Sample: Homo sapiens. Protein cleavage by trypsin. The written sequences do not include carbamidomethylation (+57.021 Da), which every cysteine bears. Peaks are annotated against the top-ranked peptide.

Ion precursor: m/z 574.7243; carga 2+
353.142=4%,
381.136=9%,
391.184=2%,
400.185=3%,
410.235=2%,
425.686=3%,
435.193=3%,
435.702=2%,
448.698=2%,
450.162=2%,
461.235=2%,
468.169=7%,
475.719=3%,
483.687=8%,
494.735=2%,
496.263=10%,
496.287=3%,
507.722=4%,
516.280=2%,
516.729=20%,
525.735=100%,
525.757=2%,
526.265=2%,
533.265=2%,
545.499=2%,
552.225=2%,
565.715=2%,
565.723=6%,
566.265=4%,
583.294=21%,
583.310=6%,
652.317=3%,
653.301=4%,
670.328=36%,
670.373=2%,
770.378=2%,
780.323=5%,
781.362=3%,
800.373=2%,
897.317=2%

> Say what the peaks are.
496.26 (y4), 583.29 (y5), 670.33 (y6), 400.19 (y7^2), 483.69 (y8^2), 566.27 (y5-17), 652.32 (y6-18), 653.30 (y6-17), 781.36 (y7-18), 391.18 (y7-18^2), 381.14 (b4-98), 468.17 (b5-98), 525.74 (p-98^2), 565.72 (p-18^2)

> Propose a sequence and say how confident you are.
[Gln->pyro-Glu]-QAS[Phospho]ESSSRPH, firm, 98%

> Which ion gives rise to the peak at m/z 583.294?
The m/z 583.294 peak is y5, meaning the last 5 residues (SSRPH), charge 1+.

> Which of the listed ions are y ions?
y4, y5, y6, y7 and y8.

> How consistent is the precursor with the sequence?
The m/z calculates to 574.7220, so the error is +3.9 ppm.